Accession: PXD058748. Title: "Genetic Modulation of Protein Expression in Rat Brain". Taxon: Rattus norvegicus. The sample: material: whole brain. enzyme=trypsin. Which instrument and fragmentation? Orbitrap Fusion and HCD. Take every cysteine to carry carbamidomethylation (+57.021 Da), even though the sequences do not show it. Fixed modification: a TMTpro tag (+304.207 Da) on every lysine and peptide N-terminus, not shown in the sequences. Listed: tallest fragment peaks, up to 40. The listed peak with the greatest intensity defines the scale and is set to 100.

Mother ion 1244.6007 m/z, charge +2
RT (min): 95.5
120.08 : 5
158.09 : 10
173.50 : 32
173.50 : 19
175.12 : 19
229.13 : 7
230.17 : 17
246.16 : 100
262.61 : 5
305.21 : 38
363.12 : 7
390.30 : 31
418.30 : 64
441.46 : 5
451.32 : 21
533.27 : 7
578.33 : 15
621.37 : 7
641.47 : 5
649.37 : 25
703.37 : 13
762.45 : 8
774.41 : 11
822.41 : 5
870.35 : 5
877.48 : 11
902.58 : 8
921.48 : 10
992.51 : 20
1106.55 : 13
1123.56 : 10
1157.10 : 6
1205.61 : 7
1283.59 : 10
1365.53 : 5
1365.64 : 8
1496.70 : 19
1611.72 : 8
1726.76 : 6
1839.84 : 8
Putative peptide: ICALDDNVCMAFAGLTADAR
Certainty: very high, 99%
PTMs: only the fixed ones
Calculated mass: 2487.1881 Da
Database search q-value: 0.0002
Observed mass: 2487.187 Da
Order taken from the database: G14-L15, T16-D18
Peak annotations: y1 +R = 175.12, y2 +A = 246.16, y5 +TAD = 533.27, y7 +GL = 703.37, y8 +A = 774.41, y9 +F = 921.48, y11 +MA = 1123.56, y12 +C = 1283.59, y15 +DNV = 1611.72, y16 +D = 1726.76, y17 +L = 1839.84, b1 +I = 418.30, b2 +C = 578.33, b3 +A = 649.37, b4 +L = 762.45, b5 +D = 877.48, b6 +D = 992.51, b7 +N = 1106.55, b8 +V = 1205.61, b9 +C = 1365.64, b10 +M = 1496.70, y1-NH3 = 158.09, y2-NH3 = 229.13, a1 = 390.30, a3 = 621.37, int(CMA) = 363.12, immonium F = 120.08, whole tag = 305.21